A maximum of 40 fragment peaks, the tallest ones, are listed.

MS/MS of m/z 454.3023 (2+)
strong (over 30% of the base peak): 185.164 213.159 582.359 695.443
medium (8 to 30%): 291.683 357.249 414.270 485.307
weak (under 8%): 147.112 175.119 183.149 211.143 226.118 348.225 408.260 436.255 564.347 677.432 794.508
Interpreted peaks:
147.112,y1
183.149,internal-LP-CO
185.164,a2
211.143,internal-LP
213.159,b2
226.118,internal-PAG
291.683,y6(2+)
348.225,y7(2+)
357.249,y3
414.270,y4
436.255,internal-PAGPL
485.307,y5
582.359,y6
695.443,y7
794.508,y8
Proposed peptides: {"LVLPAGPLK": 0.99}
Modified residues: none; Molecular formula: C44H78N10O10; Theoretical neutral mass: 906.5902 Da; Precursor error: -0.2 ppm; Bonds covered: 7 of 8; Measured neutral mass: 906.590 Da; Order not fixed by the main ion series: P7-L8

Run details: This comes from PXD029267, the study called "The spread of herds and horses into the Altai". Experimental condition: organism: Homo sapiens; material: dental calculus (ancient). Proteolysis: trypsin. The measurements were made on Q Exactive HF.